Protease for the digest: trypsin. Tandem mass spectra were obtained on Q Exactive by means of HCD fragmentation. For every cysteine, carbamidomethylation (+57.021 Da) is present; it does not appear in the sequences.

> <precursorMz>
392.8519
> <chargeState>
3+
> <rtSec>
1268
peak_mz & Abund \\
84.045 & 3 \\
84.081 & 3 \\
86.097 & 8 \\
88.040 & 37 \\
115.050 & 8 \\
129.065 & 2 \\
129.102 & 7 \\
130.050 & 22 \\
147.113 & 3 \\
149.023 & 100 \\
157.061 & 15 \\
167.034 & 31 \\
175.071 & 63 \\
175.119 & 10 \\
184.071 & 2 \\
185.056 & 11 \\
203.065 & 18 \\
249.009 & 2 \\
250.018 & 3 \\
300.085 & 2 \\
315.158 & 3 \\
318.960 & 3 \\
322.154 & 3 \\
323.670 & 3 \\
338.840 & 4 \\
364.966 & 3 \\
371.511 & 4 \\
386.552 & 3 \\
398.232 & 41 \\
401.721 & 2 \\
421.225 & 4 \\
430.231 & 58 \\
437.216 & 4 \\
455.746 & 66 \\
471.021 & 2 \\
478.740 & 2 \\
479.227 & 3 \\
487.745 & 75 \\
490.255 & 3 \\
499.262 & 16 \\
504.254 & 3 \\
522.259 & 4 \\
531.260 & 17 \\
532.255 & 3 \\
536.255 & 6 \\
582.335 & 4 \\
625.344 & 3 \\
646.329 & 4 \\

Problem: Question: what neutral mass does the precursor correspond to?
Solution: 1175.534 Da, obtained as 3 × (m/z − 1.00728).

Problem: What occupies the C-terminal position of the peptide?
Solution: It is arginine (R).

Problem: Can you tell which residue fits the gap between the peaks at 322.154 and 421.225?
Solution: The distance between the peaks is 99.071, which fits the residue mass of valine (V), 99.068.

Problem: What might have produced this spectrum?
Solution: DSDGRPQVM(ox)R
Estimated confidence: almost certain, 99%

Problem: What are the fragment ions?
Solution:
487.745,y8^2
455.746,y8-64^2
175.071,a2
430.231,y7^2
398.232,y7-64^2
88.040,a1
203.065,b2
531.260,y9^2
499.262,y9-64^2
185.056,b2-18
175.119,y1
522.259,y9-18^2
421.225,y3
646.329,y5
582.335,y5-64
322.154,y2
84.045,immonium Q-17
323.670,y5^2
532.255,y4-17
479.227,y8-17^2
315.158,y5-17^2
401.721,y6^2
300.085,b3-18
478.740,y8-18^2

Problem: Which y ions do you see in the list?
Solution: y1, y2, y3, y5, y6, y7, y8 and y9.

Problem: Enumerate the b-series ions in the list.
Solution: b2.

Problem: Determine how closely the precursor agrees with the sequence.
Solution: m/z calculated: 392.8524. Resulting error: -1.2 ppm.